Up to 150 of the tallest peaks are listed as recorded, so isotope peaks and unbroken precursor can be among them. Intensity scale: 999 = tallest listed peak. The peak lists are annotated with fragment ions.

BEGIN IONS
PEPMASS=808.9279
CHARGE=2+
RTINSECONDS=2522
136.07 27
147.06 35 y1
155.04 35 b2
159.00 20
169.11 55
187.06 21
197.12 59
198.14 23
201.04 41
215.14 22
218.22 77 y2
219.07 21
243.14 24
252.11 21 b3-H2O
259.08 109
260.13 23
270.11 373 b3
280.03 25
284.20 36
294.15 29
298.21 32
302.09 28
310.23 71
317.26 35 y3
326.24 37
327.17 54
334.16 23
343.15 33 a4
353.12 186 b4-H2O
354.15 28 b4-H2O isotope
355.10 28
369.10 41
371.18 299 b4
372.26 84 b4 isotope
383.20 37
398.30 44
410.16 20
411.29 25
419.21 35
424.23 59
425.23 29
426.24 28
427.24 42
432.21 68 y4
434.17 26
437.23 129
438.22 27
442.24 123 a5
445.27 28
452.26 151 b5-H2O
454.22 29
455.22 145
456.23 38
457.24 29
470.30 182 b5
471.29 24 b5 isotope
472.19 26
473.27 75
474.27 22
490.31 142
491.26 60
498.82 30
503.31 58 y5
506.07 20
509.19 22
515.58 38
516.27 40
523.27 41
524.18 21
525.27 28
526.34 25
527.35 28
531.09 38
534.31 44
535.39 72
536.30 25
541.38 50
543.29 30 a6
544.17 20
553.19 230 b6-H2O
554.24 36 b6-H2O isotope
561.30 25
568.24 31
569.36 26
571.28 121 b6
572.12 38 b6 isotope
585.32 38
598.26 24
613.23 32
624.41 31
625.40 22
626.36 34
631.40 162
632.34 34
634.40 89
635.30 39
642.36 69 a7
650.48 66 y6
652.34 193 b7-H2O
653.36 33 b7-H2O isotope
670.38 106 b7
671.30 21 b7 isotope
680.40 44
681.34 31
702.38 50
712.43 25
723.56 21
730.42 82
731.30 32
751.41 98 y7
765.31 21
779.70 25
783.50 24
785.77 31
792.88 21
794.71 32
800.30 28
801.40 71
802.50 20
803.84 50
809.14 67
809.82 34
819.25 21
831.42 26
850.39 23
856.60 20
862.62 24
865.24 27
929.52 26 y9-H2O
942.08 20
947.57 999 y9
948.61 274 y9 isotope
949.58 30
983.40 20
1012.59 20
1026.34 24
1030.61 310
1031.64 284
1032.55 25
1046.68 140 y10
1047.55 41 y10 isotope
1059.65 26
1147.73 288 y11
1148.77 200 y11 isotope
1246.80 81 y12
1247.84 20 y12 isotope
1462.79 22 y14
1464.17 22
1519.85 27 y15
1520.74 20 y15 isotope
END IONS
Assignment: PGDTVTVPVTFADVAK - high
Modified residues: none
Elemental formula: C73H117N17O24
Calculated mass: 1615.8457 Da
Explained intensity: 51%
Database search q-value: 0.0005
Protein: Cellulosome anchoring protein cohesin region (Ccel_0728, B8I7V0)
Species: Ruminiclostridium cellulolyticum

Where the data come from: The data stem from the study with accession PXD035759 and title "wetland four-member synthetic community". Experimental condition: organism: Ruminiclostridium cellulolyticum + Desulfovibrio vulgaris + Methanospirillum hungatei + Methanosaeta concilii; strain: H10 + Hildenborough + JF-1 + GP6; material: cells (quad-culture cell pellet); medium: modified VM medium with 10 g/L cellulose. The protein sample was treated with trypsin for digestion. The peptide ions were fragmented by HCD; the mass spectrometer was LTQ Orbitrap Elite. Fragments were measured at unit resolution, so match them within 0.5 m/z.